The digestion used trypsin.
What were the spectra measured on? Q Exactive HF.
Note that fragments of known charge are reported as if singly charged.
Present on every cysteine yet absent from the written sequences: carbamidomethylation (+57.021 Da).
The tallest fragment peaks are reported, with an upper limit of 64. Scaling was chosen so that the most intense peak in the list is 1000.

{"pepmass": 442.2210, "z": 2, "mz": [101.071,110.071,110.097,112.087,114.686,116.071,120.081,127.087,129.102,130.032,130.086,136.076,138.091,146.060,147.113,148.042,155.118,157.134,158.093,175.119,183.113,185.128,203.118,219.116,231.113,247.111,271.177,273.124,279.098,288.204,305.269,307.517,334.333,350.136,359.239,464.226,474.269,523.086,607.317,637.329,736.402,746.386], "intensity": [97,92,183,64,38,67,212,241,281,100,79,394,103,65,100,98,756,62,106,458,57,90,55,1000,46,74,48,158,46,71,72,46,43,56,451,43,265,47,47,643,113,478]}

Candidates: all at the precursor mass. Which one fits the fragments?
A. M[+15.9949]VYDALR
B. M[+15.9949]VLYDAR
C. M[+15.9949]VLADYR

A, which is M[+15.9949]VYDALR. The b and y ions that match come to 7 for A, 4 for B and 4 for C.

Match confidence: 99%
Peaks accounted for: 112.087: R-NH3 immonium; 136.076: Y immonium; 157.134: internal-AL-CO; 158.093: y1-NH3+; 175.119: y1+; 183.113: b2-CH4SO+; 185.128: internal-AL; 219.116: a2+; 247.111: b2+; 271.177: y2-NH3+; 279.098: internal-YD; 288.204: y2+; 350.136: internal-YDA; 359.239: y3+; 474.269: y4+; 637.329: y5+; 736.402: y6+